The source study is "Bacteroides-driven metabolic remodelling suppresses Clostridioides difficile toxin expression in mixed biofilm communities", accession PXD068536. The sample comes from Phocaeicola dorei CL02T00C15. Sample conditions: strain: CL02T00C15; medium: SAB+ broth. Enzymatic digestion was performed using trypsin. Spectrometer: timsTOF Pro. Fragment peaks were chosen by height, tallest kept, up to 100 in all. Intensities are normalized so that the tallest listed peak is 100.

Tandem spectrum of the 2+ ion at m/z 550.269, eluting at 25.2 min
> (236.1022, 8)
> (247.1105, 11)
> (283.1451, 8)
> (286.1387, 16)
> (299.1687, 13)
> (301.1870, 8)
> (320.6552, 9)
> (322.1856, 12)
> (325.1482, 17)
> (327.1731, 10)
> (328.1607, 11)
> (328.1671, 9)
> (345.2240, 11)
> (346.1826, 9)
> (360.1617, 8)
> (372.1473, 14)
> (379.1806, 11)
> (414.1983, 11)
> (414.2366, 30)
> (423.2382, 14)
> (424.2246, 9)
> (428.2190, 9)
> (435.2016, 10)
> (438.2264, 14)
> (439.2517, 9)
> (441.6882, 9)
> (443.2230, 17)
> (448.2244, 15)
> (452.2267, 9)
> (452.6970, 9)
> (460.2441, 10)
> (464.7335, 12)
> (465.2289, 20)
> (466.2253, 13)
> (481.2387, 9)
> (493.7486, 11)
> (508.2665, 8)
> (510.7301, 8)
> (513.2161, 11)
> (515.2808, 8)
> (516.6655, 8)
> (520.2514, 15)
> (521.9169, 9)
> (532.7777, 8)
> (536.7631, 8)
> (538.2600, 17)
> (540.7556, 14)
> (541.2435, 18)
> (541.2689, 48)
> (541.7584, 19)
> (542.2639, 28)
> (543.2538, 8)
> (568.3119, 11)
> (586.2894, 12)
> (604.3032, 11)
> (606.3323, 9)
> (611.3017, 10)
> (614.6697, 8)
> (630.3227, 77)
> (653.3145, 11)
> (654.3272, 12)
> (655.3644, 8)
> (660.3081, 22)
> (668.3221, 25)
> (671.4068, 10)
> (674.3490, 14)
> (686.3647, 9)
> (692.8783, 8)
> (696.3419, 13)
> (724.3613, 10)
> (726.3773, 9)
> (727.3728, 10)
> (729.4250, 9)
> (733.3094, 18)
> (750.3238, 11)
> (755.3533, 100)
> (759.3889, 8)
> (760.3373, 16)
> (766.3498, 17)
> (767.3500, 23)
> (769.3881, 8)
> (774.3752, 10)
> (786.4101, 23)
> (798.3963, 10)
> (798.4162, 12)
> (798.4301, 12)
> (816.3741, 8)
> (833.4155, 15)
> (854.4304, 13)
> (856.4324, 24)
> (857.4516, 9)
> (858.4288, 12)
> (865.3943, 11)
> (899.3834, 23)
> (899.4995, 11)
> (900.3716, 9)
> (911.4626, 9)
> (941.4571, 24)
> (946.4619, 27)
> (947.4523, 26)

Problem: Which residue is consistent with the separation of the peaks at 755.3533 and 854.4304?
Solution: Gap: 99.0771 | Match: valine (V) | Residue mass: 99.0684

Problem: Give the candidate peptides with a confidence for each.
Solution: TGSVSSTFDAK
Chance of being right: 0.99

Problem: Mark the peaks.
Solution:
  414.1983 b5-H2O
  541.2689 precursor-H2O^2
  541.7584 precursor-NH3^2
  668.3221 y6
  755.3533 y7
  767.3500 b8
  854.4304 y8
  941.4571 y9

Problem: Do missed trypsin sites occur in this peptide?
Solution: There are none.

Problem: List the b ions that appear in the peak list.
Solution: b8.

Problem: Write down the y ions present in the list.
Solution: y6, y7, y8 and y9.

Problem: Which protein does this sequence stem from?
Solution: DUF1573 domain-containing protein (CE91St7_22730, A0A076IW76), residues 82 to 92.